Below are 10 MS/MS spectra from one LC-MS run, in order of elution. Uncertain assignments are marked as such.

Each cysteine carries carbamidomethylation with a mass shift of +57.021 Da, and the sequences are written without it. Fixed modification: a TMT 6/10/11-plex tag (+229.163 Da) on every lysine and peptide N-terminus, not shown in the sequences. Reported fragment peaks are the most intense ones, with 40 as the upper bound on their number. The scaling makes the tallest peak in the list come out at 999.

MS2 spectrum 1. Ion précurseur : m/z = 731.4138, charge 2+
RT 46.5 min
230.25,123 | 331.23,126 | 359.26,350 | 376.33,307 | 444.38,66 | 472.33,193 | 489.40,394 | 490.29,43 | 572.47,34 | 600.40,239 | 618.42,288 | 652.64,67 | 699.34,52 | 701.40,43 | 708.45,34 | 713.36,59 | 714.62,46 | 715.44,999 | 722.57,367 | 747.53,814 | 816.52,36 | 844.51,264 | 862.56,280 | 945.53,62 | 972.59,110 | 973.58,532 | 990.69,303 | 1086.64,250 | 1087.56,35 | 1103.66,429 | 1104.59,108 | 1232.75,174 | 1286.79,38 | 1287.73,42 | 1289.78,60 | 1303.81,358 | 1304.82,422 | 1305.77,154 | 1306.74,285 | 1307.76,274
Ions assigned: a1+ at 331.23; b1+ at 359.26; y1+ at 376.33; a2+ at 444.38; b2+ at 472.33; y2+ at 489.40; y2+ isotope at 490.29; a3+ at 572.47; b3+ at 600.40; y3+ at 618.42; b4+ at 715.44; precursor-H2O++ at 722.57; y4+ at 747.53; a5+ at 816.52; b5+ at 844.51; y5+ at 862.56; a6+ at 945.53; y6-H2O+ at 972.59; b6+ at 973.58; y6+ at 990.69; b7+ at 1086.64; b7+ isotope at 1087.56; y7+ at 1103.66; y7+ isotope at 1104.59
Peptide call: EIQDEELK
Chance of being right: 99%
Bond coverage: 7 of 7
Protein: AP-5 complex subunit zeta-1 (AP5Z1, O43299)
Precursor neutral mass: 1460.813 Da

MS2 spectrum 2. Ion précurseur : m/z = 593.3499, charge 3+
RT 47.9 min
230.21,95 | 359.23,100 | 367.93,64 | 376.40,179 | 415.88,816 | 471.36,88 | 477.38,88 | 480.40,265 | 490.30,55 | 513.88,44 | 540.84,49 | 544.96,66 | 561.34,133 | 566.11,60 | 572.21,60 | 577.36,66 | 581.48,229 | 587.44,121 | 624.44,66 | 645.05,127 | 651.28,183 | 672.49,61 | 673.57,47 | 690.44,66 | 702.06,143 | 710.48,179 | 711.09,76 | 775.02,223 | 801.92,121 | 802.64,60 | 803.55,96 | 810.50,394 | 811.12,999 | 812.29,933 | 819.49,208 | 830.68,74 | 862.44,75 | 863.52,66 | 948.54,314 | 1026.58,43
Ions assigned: b1+ at 359.23; y1+ at 376.40; y3++ at 415.88; y4-H2O++ at 471.36; y4++ at 480.40; b2+ at 490.30; y5++ at 544.96; b3+ at 577.36; precursor-H2O+++ at 587.44; y7++ at 645.05; b4-H2O+ at 672.49; b4+ at 690.44; b8++ at 702.06; y8++ at 710.48; b5+ at 819.49; y3+ at 830.68; b6+ at 948.54
Peptide call: EMSLEEPKK
Chance of being right: 99%
Bond coverage: 7 of 8
Protein: Pre-mRNA-splicing factor SLU7 (SLU7, O95391)
Precursor neutral mass: 1777.028 Da

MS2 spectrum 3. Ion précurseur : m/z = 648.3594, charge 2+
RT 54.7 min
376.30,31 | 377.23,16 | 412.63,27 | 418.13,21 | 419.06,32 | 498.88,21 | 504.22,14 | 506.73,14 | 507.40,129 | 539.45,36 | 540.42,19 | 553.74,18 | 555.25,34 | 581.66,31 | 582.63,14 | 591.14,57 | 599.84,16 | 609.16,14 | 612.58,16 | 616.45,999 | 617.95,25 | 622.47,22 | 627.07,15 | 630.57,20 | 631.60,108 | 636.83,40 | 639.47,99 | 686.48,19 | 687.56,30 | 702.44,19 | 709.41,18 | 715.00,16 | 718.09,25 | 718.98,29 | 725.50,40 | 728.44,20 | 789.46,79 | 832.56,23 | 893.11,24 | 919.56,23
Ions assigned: y1+ at 376.30; y2+ at 507.40; y3+ at 622.47; precursor-H2O++ at 639.47; b5+ at 789.46; y5+ at 832.56; y6+ at 919.56
Peptide call: M[Oxidation]SPLDMK
Chance of being right: 90%
Bond coverage: 5 of 6
Protein: Trafficking protein particle complex subunit 1 (TRAPPC1, Q9Y5R8)
Precursor neutral mass: 1294.704 Da

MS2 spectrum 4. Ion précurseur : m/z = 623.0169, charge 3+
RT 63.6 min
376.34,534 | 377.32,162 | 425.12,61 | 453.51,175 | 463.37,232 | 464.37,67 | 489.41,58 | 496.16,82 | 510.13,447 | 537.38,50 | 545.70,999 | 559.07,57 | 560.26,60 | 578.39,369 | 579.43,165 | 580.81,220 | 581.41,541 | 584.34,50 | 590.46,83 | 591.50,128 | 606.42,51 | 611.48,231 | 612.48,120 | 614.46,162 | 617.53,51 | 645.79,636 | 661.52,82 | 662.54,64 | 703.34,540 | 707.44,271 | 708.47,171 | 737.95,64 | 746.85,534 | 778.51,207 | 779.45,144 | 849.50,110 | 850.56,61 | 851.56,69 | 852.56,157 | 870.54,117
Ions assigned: y1+ at 376.34; y1+ isotope at 377.32; b7++ at 453.51; y2+ at 463.37; y2+ isotope at 464.37; b8++ or y8++ at 510.13; b3+ at 537.38; b9++ at 545.70; y3+ at 578.39; y3+ isotope at 579.43; b10++ at 580.81; a4+ at 606.42; y10++ at 617.53; b11++ at 645.79; b12++ at 703.34; y4+ at 707.44; b13++ at 746.85; y5+ at 778.51; y6+ at 849.50; y6+ isotope at 850.56
Peptide call: HGLPDVGLAAEDSK
Chance of being right: 99%
Bond coverage: 9 of 13
Protein: SH3 domain-binding protein 2 (SH3BP2, P78314)
Precursor neutral mass: 1866.029 Da

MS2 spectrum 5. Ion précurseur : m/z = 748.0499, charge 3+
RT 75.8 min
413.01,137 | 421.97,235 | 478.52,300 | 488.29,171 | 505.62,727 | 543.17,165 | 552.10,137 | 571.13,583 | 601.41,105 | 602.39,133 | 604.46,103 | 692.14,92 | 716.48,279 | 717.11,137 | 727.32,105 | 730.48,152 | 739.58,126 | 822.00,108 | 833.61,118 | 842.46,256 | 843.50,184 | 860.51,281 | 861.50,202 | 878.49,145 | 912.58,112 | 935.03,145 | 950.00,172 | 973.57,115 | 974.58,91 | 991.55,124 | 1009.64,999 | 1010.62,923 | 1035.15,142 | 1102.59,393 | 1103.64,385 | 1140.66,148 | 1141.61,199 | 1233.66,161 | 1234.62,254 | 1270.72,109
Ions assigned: y4+ at 488.29; y9++ at 505.62; b9++ at 552.10; y10++ at 571.13; y5+ at 601.41; b4+ at 602.39; y12++ at 692.14; b5+ at 716.48; b7-H2O+ at 842.46; b7+ at 860.51; y8+ at 912.58; b8+ at 973.57; b8+ isotope at 974.58; y9-H2O+ at 991.55; y9+ at 1009.64; b9+ at 1102.59; y10+ at 1140.66; b10+ at 1233.66
Peptide call: VSGENGSLEMPSSHILAER
Chance of being right: 99%
Bond coverage: 9 of 18
Protein: Zinc fingers and homeoboxes protein 3 (ZHX3, Q9H4I2)
Precursor neutral mass: 2241.128 Da

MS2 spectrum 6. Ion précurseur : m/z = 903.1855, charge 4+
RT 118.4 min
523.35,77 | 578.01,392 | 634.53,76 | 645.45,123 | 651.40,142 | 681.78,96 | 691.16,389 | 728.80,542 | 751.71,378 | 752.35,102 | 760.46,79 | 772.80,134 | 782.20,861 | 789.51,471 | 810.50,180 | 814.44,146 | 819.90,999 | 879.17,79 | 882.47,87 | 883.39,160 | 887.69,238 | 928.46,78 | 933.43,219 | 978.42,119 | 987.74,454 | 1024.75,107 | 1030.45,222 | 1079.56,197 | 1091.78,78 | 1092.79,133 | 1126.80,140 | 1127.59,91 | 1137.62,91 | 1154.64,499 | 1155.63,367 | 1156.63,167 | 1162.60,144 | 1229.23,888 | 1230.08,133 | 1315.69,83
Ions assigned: y2+ at 523.35; y7++ at 578.01; y3+ at 651.40; b16+++ at 728.80; y4+ at 814.44; y5+ at 928.46; y7-NH3+ at 1137.62; y7+ at 1154.64; y7+ isotope at 1155.63; y16++ at 1162.60
Peptide call: NARPEDLM[Oxidation]NMQHCNLLCLPENYQM[Oxidation]K
Chance of being right: 50%
Runners-up: NARPEDLMNM[Oxidation]QHCNLLCLPENYQM[Oxidation]K (prob. 40%)
The doubt is over which residue is modified.
Protein: N-alpha-acetyltransferase 10 (NAA10, P41227)
Precursor neutral mass: 3608.713 Da

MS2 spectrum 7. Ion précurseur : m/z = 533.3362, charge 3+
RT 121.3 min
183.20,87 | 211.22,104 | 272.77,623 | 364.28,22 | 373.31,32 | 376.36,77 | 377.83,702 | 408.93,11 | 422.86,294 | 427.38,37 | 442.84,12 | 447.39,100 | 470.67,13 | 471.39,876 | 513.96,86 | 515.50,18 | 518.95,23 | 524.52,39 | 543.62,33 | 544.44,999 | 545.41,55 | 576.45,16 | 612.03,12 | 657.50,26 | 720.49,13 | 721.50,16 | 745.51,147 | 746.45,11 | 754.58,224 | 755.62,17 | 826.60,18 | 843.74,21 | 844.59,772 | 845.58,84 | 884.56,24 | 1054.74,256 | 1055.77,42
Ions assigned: y3++ at 272.77; b5-H2O++ at 364.28; b5++ at 373.31; y1+ at 376.36; y5++ at 377.83; b6++ at 422.86; y6++ at 427.38; y2+ at 447.39; b7++ at 471.39; b8-H2O++ at 518.95; y3+ at 544.44; y3+ isotope at 545.41; y4+ at 657.50; b5+ at 745.51; b5+ isotope at 746.45; y5+ at 754.58; y5+ isotope at 755.62; b6+ at 844.59; b6+ isotope at 845.58; b8+ at 1054.74; b8+ isotope at 1055.77
Peptide call: ALTTEVPIPAK
Chance of being right: 99%
Bond coverage: 6 of 10
Protein: Isoform 4 of Host cell factor 1 (HCFC1, P51610-4)
Precursor neutral mass: 1596.987 Da

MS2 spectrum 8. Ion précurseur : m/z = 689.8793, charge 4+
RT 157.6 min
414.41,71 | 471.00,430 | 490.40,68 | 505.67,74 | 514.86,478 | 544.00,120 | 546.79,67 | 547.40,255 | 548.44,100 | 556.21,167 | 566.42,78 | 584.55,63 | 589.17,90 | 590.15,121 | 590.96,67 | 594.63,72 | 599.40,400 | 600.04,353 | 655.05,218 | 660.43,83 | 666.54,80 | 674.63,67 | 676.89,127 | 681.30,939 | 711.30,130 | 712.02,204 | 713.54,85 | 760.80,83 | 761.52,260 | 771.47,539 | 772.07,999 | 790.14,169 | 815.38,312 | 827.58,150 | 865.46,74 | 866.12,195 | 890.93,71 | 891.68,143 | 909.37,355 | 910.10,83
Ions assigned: y13+++ at 514.86; y14+++ at 544.00; b3+ at 584.55; y11++ at 666.54; b4+ or b11++ at 713.54; y13++ at 771.47; y14++ at 815.38; b5+ at 827.58; y15++ at 865.46; y16++ at 909.37
Peptide call: QILENLSTSPLAEPPHFVEHIR
Chance of being right: 90%
Bond coverage: 7 of 21
Protein: Protein N-terminal asparagine amidohydrolase (NTAN1, Q96AB6)
Precursor neutral mass: 2755.488 Da

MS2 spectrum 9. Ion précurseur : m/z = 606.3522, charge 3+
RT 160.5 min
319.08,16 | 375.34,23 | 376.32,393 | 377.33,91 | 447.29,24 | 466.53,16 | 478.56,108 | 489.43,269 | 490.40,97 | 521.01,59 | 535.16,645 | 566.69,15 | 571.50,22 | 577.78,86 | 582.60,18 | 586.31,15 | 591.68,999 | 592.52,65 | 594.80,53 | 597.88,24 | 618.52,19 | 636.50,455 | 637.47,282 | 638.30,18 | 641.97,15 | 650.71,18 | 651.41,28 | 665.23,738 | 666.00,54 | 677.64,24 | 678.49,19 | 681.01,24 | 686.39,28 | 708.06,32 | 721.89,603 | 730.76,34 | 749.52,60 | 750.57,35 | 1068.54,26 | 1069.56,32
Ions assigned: y4++ at 375.34; y1+ at 376.32; y1+ isotope at 377.33; b7++ at 478.56; y2+ at 489.43; y2+ isotope at 490.40; b8++ at 535.16; b9++ at 591.68; y3+ at 636.50; b10++ at 665.23; b11++ at 721.89; y4+ at 749.52; y4+ isotope at 750.57; b8+ at 1068.54
Peptide call: HVEGGMDLIFLK
Chance of being right: 99%
Bond coverage: 5 of 11
Protein: Chromodomain-helicase-DNA-binding protein 6 (CHD6, Q8TD26)
Precursor neutral mass: 1816.035 Da

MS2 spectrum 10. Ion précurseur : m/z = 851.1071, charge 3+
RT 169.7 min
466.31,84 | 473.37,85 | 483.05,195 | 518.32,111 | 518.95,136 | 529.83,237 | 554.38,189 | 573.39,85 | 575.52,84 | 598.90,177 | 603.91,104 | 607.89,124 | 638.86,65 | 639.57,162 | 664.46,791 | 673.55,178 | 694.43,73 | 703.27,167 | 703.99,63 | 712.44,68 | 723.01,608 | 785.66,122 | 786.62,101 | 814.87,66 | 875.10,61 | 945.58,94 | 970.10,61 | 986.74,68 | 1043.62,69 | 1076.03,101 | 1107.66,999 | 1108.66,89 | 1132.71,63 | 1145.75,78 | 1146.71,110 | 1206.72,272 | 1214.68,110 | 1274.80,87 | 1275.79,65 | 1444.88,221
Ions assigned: y3+ at 466.31; b6++ at 473.37; b7++ at 529.83; y9++ at 554.38; b8++ at 573.39; y10++ at 603.91; b10-H2O++ at 664.46; b10++ at 673.55; y5+ at 694.43; y12++ at 703.99; b11++ at 723.01; b13++ at 814.87; b6+ at 945.58; b17++ at 1043.62; y9+ at 1107.66; y9+ isotope at 1108.66; b8+ at 1145.75; y10+ at 1206.72; b9-H2O+ at 1214.68; b11+ at 1444.88
Peptide call: EEETNIISSIVPSTQDIYQR
Chance of being right: 90%
Bond coverage: 8 of 19
Protein: Centrosomal protein of 295 kDa (CEP295, Q9C0D2)
Precursor neutral mass: 2550.299 Da

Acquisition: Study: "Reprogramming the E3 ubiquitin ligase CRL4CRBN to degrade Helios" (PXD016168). Organism of origin: Homo sapiens. Urea lysis, reduction/alkylation, methanol/chloroform precipitation, LysC/trypsin digestion, TMT 11-plex labelling, high-pH reversed-phase fractionation into 24 pooled fractions; nanoLC 190 min gradient on Orbitrap Fusion Lumos. Digestion: trypsin. MS/MS on Orbitrap Fusion Lumos, fragmentation by CID. Fragment tolerance: 0.5 m/z.